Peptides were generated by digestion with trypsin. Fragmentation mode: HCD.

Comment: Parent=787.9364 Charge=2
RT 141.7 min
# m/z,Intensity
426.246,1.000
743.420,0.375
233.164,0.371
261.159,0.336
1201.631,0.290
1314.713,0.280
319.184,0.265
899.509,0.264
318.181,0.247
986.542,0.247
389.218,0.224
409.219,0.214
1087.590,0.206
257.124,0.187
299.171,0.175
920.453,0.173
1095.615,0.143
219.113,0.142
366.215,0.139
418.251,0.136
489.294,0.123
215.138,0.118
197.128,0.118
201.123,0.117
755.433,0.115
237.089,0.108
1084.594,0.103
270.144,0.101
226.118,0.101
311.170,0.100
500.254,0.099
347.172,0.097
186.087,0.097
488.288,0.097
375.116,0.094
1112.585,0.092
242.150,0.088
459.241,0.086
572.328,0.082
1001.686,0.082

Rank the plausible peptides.
IFINTSGVGFIPPGR, probability 99%

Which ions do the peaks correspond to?
m/z 233.164: a2
m/z 261.159: b2
m/z 318.181: int(GFI)
m/z 409.219: y4-NH3
m/z 426.246: y4
m/z 488.288: b4
m/z 743.420: y7
m/z 899.509: y9
m/z 986.542: y10
m/z 1087.590: y11
m/z 1201.631: y12
m/z 1314.713: y13

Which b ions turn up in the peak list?
b2 and b4.

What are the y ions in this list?
y4, y7, y9, y10, y11, y12 and y13.